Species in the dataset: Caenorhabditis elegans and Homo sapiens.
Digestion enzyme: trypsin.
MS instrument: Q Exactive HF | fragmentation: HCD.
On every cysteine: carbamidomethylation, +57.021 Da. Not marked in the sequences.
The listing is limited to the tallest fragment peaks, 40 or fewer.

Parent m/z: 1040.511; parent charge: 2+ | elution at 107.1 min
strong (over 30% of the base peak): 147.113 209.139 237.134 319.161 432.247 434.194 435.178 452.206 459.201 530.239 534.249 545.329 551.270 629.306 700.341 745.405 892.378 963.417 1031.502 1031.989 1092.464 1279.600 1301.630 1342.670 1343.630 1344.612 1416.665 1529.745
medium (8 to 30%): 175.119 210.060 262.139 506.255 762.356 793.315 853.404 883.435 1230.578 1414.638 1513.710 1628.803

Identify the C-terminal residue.
Lysine, i.e. K.

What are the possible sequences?
QWHVIDANQQDAELLGDK [confident]

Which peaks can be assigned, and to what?
y1+ = 147.11, y2+ = 262.14, y3+ = 319.16, y4+ = 432.25, y5+ = 545.33, y7+ = 745.41, y11+ = 1230.58, y12+ = 1301.63, y13+ = 1416.67, y14+ = 1529.75, y15+ = 1628.80, y16++ = 883.44, b3+ = 452.21, b4+ = 551.27, b3-H2O+ = 434.19, b3-NH3+ = 435.18, b4-NH3+ = 534.25, b6-NH3+ = 762.36, precursor-H2O++ = 1031.50, precursor-NH3++ = 1031.99, internal-HV-CO = 209.14, internal-HV = 237.13

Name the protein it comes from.
Ribosomal protein L13 (mrpl-13, Q95QL2, Caenorhabditis elegans), residues 22 to 39.